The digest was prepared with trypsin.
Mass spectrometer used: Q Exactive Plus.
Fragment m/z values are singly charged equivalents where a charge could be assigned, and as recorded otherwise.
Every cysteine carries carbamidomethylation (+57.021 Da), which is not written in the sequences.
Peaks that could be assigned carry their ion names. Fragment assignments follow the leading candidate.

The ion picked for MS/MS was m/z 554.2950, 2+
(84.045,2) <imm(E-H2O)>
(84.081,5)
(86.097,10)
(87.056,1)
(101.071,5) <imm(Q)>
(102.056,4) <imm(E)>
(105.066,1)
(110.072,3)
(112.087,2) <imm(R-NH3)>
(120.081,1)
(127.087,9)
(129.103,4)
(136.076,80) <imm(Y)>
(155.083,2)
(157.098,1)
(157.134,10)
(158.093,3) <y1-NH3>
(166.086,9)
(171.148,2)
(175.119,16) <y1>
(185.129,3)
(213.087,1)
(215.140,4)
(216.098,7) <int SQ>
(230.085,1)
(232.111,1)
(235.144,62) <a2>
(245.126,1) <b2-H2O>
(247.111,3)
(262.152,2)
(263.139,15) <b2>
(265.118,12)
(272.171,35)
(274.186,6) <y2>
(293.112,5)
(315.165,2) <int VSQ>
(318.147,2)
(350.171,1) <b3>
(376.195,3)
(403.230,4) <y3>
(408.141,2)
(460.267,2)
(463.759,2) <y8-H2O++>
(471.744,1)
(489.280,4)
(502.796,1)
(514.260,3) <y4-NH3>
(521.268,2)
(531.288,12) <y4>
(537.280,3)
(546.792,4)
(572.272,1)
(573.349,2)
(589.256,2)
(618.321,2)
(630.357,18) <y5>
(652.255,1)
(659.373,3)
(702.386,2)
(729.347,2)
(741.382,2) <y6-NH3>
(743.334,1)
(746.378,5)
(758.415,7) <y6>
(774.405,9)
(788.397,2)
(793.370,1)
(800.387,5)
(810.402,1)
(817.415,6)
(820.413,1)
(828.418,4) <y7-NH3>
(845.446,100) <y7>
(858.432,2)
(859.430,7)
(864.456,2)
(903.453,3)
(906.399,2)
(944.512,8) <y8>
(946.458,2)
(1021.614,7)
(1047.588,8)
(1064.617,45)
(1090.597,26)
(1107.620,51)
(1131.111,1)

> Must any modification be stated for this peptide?
No reportable modification.

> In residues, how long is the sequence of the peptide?
The peptide is 9 residues long.

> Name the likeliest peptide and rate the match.
YVSQVQEVR [99%]

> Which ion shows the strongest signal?
Peak at m/z 845.446, assigned y7: the last 7 residues (SQVQEVR), charge 1+.

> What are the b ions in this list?
b2 and b3.

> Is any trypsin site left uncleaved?
Zero missed sites.

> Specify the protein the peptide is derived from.
Type VI secretion system baseplate component TssK1 (tssK1, Q9I753), residues 124 to 132.